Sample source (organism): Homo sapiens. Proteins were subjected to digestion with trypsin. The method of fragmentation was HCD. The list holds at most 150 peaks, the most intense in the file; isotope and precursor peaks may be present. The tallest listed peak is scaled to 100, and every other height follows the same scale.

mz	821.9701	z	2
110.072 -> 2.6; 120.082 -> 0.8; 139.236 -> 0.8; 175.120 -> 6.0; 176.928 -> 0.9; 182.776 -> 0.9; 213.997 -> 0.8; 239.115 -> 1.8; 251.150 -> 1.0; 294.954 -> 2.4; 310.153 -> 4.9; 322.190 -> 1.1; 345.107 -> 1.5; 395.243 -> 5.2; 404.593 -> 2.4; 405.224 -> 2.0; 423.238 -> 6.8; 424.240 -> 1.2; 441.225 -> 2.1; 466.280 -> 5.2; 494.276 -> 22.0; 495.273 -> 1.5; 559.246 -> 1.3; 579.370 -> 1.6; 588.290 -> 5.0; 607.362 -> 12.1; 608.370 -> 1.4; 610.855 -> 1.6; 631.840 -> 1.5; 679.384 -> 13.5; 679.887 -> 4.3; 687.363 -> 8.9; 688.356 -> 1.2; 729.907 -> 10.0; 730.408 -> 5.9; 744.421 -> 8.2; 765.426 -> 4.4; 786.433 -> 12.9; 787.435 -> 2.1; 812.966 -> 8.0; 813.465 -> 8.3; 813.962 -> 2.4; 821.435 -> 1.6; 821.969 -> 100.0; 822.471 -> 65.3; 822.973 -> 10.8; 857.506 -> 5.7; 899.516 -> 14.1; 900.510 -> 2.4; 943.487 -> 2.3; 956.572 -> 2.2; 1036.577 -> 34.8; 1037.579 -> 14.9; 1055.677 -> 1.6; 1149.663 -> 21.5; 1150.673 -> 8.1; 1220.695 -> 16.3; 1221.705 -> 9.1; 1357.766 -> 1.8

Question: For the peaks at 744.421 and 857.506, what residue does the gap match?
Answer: The gap comes to 113.085. The residue that fits is leucine or isoleucine (L/I), residue mass 113.084.

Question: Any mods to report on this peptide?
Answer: None.

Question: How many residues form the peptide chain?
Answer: Number of residues: 14.

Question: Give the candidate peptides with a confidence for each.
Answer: LATHAIHLVVFHER
How sure: 99%

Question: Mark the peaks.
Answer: 821.969 parent++, 822.471 parent++ iso1, 1036.577 y_8, 494.276 b_5, 1149.663 y_9, 1220.695 y_10, 1037.579 y_8 iso1, 899.516 y_7, 679.384 y_11++, 786.433 y_6, 607.362 b_6, 822.973 parent++ iso2, 729.907 y_12++, 1221.705 y_10 iso1, 687.363 y_5, 813.465 parent-H2O++ iso1, 744.421 b_7, 1150.673 y_9 iso1, 812.966 parent-H2O++, 423.238 b_4, 175.120 y_1, 730.408 y_12++ iso1, 857.506 b_8, 395.243 a_4, 466.280 a_5, 588.290 y_4, 310.153 int ATH, 765.426 y_13++, 679.887 y_11++ iso1, 110.072 imm(H), 813.962 parent-H2O++ iso2, 956.572 b_9, 441.225 y_3, 787.435 y_6 iso1, 405.224 b_4-H2O, 1357.766 y_11, 239.115 int TH, 610.855 y_10++, 579.370 a_6, 608.370 b_6 iso1, 424.240 b_4 iso1, 322.190 int HAI, 251.150 int IH, 120.082 imm(F)

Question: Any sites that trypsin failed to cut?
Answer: No.

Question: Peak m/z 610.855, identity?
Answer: m/z 610.855 is due to y_10++, that is, the last 10 residues (AIHLVVFHER), charge 2+.